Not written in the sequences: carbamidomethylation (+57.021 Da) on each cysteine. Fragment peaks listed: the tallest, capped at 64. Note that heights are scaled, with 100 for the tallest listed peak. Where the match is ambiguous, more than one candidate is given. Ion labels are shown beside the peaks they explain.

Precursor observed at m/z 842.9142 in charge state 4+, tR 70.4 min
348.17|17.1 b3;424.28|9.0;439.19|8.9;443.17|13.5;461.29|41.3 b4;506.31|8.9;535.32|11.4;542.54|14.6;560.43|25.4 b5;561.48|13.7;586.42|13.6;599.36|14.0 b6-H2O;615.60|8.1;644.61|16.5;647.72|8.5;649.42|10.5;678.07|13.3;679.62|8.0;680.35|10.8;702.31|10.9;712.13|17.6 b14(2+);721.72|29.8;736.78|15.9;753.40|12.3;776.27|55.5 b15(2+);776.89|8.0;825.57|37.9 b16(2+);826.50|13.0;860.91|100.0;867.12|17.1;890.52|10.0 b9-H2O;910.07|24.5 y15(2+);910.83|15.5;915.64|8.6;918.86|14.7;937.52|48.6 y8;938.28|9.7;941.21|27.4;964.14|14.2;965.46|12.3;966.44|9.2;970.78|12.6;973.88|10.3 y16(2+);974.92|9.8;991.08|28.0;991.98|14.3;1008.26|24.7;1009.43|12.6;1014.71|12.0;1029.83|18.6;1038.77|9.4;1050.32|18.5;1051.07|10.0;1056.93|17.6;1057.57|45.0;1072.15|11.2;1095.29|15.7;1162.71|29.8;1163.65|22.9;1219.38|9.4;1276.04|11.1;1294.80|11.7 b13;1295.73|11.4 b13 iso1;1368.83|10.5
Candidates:
- SLFLVGGPHDASLQQVYDEFIDEARPHGDR [fairly confident, 90%]
Chemical formula: C149H222N42O48; Calculated mass: 3367.6222 Da; Precursor mass error: +1.6 ppm; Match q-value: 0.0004; Observed mass: 3367.628 Da; Residues the ladder does not order: S1-F3, G6-L13, Y17-D22, E23-R30

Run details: The sample under study is from Cutibacterium granulosum DSM 20700. The digesting enzyme was trypsin. Peptides were fragmented with CID and the spectra were recorded on Orbitrap Fusion Lumos. Low-resolution MS/MS; allow 0.5 m/z on fragment masses.